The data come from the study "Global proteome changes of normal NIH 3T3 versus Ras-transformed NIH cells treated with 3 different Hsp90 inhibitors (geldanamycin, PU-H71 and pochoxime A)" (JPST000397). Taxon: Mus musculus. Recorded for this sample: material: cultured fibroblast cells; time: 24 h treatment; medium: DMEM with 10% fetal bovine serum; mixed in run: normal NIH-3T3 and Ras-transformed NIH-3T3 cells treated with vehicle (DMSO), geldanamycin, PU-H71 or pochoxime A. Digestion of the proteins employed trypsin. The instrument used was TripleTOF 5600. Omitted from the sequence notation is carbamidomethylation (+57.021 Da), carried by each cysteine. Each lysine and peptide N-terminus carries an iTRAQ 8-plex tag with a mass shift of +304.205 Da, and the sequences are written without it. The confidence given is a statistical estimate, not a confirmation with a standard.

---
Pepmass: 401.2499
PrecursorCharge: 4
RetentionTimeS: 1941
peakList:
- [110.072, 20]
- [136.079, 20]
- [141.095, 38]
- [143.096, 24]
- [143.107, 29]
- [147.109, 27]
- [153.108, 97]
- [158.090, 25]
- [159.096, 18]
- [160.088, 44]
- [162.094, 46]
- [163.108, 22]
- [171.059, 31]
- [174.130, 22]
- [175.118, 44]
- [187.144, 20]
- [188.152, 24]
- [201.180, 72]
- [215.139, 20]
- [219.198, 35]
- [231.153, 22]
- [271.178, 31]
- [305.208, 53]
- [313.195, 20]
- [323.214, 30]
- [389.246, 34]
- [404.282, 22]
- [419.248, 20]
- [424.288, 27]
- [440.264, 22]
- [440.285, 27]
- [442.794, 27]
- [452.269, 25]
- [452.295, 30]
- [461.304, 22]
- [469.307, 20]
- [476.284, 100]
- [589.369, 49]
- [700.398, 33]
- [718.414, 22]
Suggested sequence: FKELSTLR (0.99)
PTMs: only the fixed ones; Error: -3.6 ppm; Explained intensity: 30%; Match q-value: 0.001; Protein: Spectrin alpha chain, non-erythrocytic 1 (Sptan1, P16546); Order not shown by the fragments: F1-K2, T6-L7
Assignments: 175.118: y1, 389.246: y3, 476.284: y4, 589.369: y5, 718.414: y6, 442.794: b2++, 158.090: y1-NH3, 271.178: y2-NH3, 700.398: y6-H2O, 424.288: a1